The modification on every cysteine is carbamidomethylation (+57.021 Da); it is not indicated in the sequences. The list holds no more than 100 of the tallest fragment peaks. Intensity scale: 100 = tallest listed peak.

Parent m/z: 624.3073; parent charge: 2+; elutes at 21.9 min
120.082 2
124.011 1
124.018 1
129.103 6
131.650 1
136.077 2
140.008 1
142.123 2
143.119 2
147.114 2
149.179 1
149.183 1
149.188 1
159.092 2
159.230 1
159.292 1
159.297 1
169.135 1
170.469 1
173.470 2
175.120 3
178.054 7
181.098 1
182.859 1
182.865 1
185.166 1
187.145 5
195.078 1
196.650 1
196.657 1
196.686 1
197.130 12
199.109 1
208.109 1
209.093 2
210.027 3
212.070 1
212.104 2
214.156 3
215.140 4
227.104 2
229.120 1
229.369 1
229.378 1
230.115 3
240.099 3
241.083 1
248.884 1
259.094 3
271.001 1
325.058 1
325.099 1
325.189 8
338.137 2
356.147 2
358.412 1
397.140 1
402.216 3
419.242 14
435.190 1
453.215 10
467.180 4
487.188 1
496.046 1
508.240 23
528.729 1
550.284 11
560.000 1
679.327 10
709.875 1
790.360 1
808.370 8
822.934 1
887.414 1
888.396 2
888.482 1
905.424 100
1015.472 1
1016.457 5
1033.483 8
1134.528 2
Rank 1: LTQPEEMPFR [high, 99%]
Mods: none
Precursor mass error: -1.3 ppm
Intensity explained: 76%
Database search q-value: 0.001
From protein: cysteine desulfurase (csdB, Q1Q0I8)
Protein's organism: Kuenenia stuttgartiensis
Measured neutral mass: 1246.600 Da
Peptide ends: one end was not made by the enzyme
Residues whose order the peaks leave open: P8-F9
Fragment ions: y7 at 905.424; y8-H2O++ at 508.240; y3 at 419.242; b2-H2O at 197.130; y4 at 550.284; y5 at 679.327; y7++ at 453.215; b3-H2O at 325.189; y6 at 808.370; y8 at 1033.483; y8-NH3 at 1016.457; a2 at 187.145; b2 at 215.140; y3-NH3 at 402.216; y1 at 175.120; int(TQ) at 230.115; int(EE) at 259.094; int(PE) at 227.104; int(PEE) at 356.147; int(TQ-H2O) at 212.104; y7-NH3 at 888.396; int(PE-H2O) at 209.093; imm F at 120.082; int(PEE-H2O) at 338.137; y9 at 1134.528; y6-H2O at 790.360; int(PEEM) at 487.188; y8-H2O at 1015.472; int(EE-H2O) at 241.083; int(PE-CO) at 199.109; y7-H2O at 887.414

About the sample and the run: The sample was taken from Candidatus Kuenenia stuttgartensis. Sample conditions: run type: fraction series; strain: CSTR1; material: cell extract; extract: size exclusion fraction F17 (0.5 mL); fraction: F17. The digest was prepared with trypsin. Measured on Orbitrap Fusion (HCD).